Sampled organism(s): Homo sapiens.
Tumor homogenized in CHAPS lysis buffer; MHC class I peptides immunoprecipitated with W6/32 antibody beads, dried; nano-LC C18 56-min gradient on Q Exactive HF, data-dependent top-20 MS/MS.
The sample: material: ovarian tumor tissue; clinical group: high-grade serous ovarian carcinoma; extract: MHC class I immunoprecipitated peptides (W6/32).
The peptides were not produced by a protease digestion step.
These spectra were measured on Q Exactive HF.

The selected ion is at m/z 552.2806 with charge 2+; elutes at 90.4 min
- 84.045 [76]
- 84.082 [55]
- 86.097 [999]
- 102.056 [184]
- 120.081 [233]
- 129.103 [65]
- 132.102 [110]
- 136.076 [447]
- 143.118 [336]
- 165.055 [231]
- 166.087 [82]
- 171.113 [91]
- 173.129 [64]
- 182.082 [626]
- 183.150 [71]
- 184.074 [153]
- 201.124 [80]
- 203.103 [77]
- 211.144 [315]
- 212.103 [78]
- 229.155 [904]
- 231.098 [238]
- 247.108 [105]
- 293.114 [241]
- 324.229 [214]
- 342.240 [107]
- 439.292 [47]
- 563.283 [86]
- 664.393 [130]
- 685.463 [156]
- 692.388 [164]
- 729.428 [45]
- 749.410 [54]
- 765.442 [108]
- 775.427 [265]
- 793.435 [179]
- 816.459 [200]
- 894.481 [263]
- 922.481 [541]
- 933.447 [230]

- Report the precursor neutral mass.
  From (m/z − 1.00728) × 2 we get 1102.547 Da.

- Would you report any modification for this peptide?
  None.

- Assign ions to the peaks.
  182.082: y1 +Y, 933.447: y7, 171.113: b2 +GI, 692.388: b6, 793.435: b7 +T, 922.481: b8 +E, 293.114: y2-H2O, 775.427: b7-H2O, 143.118: a2, 664.393: a6, 765.442: a7, 894.481: a8, 203.103: internal-TE-CO, 231.098: internal-TE, 84.045: Imm-E-H2O, 86.097: Imm-L/I, 102.056: Imm-E, 120.081: Imm-F, 136.076: Imm-Y

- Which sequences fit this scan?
  GIARFFTEY - 99%

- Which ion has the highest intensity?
  Peak at m/z 86.097, assigned Imm-L/I: the immonium ion of leucine or isoleucine.

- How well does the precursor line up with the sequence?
  m/z calculated: 552.2796. Resulting error: +1.7 ppm.

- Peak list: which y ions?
  y1 and y7.